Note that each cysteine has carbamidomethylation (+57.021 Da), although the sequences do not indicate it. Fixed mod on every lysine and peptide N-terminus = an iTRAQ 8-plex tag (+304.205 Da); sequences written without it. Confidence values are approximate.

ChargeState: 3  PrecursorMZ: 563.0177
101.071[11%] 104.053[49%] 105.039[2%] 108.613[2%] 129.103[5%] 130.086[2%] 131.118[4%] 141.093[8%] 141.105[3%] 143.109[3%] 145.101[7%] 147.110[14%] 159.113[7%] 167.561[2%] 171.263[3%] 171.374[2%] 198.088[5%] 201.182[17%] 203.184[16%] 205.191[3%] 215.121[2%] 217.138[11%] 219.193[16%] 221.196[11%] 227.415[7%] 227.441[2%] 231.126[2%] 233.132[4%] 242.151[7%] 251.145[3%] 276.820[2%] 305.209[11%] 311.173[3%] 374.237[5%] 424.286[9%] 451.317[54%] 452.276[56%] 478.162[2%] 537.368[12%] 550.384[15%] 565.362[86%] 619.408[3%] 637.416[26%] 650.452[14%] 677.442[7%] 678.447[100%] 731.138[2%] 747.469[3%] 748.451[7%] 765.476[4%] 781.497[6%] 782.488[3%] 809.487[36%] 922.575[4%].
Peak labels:
ion	m/z
y1 +K	451.317
y2 +V	550.384
y3 +S	637.416
y4 +Q	765.476
b1 +F	452.276
b2 +L	565.362
b3 +L	678.447
b4 +M	809.487
b5 +L	922.575
y3-H2O	619.408
y4-H2O	747.469
y4-NH3	748.451
y4-H2O^2+	374.237
a1	424.286
a2	537.368
a3	650.452
a4	781.497
LQ internal	242.151
imm(Q)	101.071
imm(M)	104.053
whole tag	305.209
Candidates, best first:
  FLLMLQSVK [high, 99%]
Modified residues: only the fixed ones
Chemical formula: C65[13C]14H135N17[15N]2O18S
Monoisotopic mass: 1686.0364 Da
Matched intensity: 74%
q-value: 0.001

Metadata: The sample is from Capra hircus. Experimental condition: strain: Anhui white goat; material: ovary; itraq mix: prepubertal and pubertal ovaries. Enzyme used for proteolysis: trypsin. Recorded on Q Exactive HF.